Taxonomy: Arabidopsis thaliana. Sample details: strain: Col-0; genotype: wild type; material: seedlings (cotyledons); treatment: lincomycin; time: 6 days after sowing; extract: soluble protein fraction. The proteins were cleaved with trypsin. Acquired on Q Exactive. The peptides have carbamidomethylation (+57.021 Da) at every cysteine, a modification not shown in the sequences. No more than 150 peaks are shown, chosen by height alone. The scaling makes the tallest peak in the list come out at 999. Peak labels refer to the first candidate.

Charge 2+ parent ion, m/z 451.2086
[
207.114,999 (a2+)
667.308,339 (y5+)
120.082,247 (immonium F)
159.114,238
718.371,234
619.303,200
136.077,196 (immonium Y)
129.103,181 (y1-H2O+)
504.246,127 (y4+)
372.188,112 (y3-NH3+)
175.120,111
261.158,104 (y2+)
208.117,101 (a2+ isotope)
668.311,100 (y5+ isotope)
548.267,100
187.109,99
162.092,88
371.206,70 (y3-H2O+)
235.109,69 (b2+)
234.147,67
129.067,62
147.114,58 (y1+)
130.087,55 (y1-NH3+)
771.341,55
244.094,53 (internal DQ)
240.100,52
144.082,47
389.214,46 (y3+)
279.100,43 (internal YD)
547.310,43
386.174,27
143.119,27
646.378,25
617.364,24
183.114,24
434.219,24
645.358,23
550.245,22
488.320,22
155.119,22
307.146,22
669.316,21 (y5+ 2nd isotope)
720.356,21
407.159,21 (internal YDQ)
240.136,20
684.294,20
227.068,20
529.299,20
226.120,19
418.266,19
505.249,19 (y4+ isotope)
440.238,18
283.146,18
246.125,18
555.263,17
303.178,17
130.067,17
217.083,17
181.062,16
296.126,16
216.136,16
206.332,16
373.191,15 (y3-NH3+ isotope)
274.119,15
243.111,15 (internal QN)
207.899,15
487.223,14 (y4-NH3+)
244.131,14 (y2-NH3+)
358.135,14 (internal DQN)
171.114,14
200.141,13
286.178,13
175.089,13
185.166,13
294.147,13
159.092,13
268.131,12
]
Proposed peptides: {"SFYDQNK": 0.99}
Molecular formula: C40H56N10O14
Precursor error: +5.4 ppm
Bond coverage: 5 of 6
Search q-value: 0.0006
Residues the ladder does not order: S1-F2